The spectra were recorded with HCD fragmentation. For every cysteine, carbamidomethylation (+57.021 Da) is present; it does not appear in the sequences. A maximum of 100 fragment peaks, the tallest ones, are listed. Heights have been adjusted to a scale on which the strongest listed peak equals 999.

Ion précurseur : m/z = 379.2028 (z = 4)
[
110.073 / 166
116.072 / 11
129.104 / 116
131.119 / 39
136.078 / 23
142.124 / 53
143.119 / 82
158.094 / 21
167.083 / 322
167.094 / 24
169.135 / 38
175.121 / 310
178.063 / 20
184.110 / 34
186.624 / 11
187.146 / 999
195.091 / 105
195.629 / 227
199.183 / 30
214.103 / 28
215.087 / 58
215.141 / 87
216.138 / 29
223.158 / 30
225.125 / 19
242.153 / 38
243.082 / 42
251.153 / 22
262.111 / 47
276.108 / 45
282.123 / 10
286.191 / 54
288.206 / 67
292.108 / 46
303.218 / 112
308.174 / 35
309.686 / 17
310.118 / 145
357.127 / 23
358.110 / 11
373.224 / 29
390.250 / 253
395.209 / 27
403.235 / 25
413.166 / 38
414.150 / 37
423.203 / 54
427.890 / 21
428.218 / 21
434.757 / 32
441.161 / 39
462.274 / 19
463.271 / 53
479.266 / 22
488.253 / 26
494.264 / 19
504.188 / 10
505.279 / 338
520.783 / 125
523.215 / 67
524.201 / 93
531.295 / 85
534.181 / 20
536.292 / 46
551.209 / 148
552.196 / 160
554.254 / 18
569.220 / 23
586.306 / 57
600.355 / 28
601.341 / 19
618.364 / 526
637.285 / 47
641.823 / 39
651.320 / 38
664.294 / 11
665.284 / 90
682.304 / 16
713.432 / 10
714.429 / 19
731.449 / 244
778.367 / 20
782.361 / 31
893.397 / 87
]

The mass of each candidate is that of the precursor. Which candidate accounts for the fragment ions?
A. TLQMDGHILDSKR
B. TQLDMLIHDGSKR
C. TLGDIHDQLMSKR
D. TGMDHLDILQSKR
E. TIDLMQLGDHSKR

A = TLQMDGHILDSKR. Matched b and y ions stand at 13 for A, 6 for B, 5 for C, 4 for D and 5 for E.

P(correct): 99%
Explained peaks: 110.073 [immonium H], 158.094 [y1-NH3], 167.094 [int GH-CO], 175.121 [y1], 186.624 [y3-H2O++], 187.146 [a2], 195.091 [int GH], 195.629 [y3++], 215.141 [b2], 216.138 [int SK], 223.158 [int HI-CO], 242.153 [int LQ], 251.153 [int HI], 286.191 [y2-NH3], 303.218 [y2], 308.174 [int GHI], 309.686 [y5++], 310.118 [int DGH], 373.224 [y3-NH3], 390.250 [y3], 423.203 [int DGHI], 434.757 [y7++], 441.161 [int MDGH], 463.271 [y8++], 479.266 [int HILD], 488.253 [y4-NH3], 505.279 [y4], 520.783 [y9++], 586.306 [y10++], 600.355 [y5-H2O], 601.341 [y5-NH3], 618.364 [y5], 641.823 [y11-NH3++], 713.432 [y6-H2O], 714.429 [y6-NH3], 731.449 [y6]